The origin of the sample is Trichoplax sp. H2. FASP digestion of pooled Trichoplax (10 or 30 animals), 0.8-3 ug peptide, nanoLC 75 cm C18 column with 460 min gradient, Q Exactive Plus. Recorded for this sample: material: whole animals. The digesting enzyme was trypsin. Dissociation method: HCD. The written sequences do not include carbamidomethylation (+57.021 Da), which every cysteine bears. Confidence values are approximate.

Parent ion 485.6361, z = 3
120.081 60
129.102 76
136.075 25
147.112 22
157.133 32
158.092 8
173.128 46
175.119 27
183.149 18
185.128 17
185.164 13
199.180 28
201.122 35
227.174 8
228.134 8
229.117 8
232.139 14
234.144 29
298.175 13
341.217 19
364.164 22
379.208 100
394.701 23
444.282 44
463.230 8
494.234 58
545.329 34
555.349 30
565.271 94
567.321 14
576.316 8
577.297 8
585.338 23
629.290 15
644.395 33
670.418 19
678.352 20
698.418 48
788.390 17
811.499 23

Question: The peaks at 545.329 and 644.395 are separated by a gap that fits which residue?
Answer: The step is 99.066; valine (V) has residue mass 99.068 and matches it.

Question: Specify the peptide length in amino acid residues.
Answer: It contains 13 residues.

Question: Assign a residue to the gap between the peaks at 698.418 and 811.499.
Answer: The step is 113.081; leucine or isoleucine (L/I) has residue mass 113.084 and matches it.

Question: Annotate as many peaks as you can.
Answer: y1 (147.112) | y2 (234.144) | y4 (444.282) | y5 (545.329) | y6 (644.395) | b5 (585.338) | b6 (698.418) | b7 (811.499) | y1-H2O (129.102) | b5-H2O (567.321) | int. VTP (298.175)

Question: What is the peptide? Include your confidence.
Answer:
  IRVESLLVTPISK, secure, 99%
Likely also present: YKVADISLADFGR, 3+, precursor 485.59. Ions: y1 (175.119) | y2 (232.139) | y3 (379.208) | y4 (494.234) | y5 (565.271) | b5 (577.297) | y6 (678.352)